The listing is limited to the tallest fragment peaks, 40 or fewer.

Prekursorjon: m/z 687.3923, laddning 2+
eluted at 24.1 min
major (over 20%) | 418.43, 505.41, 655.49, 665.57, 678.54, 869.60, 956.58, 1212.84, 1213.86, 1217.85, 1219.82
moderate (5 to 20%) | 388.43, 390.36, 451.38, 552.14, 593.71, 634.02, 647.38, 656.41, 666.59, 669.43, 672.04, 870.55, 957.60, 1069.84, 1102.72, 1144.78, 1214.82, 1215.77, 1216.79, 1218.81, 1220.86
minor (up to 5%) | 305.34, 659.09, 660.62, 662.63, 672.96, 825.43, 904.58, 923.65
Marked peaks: 869.60 y9; 956.58 y10; 418.43 b1; 505.41 b2; 904.58 b7; 1102.72 b9; 390.36 a1; 678.54 parent-H2O++; 870.55 y9 M+1; 957.60 y10 M+1
Top hit: (tmtpro)-LSPSGTGPTPR
ID confidence: 0.90
Monoisotopic mass: 1372.7635 Da; Intensity explained: 30%; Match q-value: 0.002; Protein match: Kelch domain-containing protein 4 (KLHDC4, Q8TBB5); Protein's organism: Homo sapiens; Precursor neutral mass: 1372.770 Da; Order not shown by the fragments: P3-G7, P8-T9, P10-R11

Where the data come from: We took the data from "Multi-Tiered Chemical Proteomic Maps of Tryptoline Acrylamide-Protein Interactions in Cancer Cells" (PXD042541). The sample was prepared from Homo sapiens. The sample: strain: Ramos; material: cells. Digestion of the proteins employed trypsin. These are CID spectra. Fragment masses are of low resolution, good to about 0.5 m/z.